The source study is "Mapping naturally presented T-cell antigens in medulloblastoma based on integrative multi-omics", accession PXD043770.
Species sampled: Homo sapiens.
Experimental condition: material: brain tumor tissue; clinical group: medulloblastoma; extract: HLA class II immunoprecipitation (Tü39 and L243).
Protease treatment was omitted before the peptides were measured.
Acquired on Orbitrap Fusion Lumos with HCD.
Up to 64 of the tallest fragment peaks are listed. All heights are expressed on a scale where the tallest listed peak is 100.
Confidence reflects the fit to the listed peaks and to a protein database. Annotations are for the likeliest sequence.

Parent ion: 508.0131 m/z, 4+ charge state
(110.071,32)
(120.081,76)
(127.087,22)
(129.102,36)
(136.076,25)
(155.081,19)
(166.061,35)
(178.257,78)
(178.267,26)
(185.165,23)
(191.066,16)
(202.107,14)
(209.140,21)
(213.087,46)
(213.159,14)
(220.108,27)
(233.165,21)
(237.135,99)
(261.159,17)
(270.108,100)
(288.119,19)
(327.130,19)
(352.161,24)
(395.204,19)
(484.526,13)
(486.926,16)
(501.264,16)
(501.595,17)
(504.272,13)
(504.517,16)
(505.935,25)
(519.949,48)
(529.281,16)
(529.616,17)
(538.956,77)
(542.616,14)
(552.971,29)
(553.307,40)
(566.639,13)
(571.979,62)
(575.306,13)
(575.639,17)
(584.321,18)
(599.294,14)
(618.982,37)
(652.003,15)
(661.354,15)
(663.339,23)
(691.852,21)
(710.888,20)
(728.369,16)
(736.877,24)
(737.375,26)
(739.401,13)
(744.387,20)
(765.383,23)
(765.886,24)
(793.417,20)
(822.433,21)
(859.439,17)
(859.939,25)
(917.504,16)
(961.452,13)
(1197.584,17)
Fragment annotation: 191.066 y2 | 288.119 y3 | 237.135 b2 | 352.161 b3 | 1197.584 b9 | 599.294 b9++ | 663.339 b10++ | 736.877 b11++ | 793.417 b12++ | 529.281 b12+++ | 652.003 b16+++ | 270.108 y3-H2O | 327.130 y4-H2O | 728.369 b11-NH3++ | 209.140 a2 | 110.071 immonium H | 120.081 immonium F | 529.616 b12+++ iso1 | 737.375 b11++ iso1
Candidate: VHDIRWNFEKFLVGPDG
Match probability: 99%
Next best: none
Modified residues: none
Chemical formula: C95H137N25O25
Calculated mass: 2028.0217 Da
Mass error: +0.8 ppm
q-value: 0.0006
Neutral mass: 2028.023 Da
Order not fixed by the main ion series: V1-H2, I4-E9, V13-G14